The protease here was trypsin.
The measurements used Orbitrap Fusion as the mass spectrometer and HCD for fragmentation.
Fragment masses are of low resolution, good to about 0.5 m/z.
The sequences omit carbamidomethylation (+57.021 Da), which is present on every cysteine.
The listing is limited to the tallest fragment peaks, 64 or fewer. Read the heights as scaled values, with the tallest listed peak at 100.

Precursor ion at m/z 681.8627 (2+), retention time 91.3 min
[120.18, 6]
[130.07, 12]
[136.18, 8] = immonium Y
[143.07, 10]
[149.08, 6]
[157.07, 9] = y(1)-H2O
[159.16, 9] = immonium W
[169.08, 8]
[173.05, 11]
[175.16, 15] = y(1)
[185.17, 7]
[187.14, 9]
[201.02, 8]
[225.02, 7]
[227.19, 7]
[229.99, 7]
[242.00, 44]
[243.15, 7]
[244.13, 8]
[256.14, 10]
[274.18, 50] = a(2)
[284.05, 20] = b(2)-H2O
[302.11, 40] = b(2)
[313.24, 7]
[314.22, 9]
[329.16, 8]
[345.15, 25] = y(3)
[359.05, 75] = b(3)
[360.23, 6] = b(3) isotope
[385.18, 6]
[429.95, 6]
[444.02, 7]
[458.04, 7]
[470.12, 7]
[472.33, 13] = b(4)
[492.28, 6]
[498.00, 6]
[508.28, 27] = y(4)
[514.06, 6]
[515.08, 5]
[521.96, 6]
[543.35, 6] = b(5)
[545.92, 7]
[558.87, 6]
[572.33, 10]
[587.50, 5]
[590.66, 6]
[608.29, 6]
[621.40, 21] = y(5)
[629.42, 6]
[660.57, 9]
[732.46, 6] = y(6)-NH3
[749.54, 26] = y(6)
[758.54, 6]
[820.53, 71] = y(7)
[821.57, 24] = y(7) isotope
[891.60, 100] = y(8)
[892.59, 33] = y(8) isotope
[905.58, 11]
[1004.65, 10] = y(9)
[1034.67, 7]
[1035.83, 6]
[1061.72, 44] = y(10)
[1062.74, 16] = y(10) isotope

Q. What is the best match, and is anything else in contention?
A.
- DWGLAAQLYGLR (confidence 99%)

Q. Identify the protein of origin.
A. 4-alpha-glucanotransferase (KEC54_15260, A0AAX3W919), residues 171 to 182 (other genes whose proteins hold it: 1).

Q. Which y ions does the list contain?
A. y1, y3, y4, y5, y6, y7, y8, y9 and y10.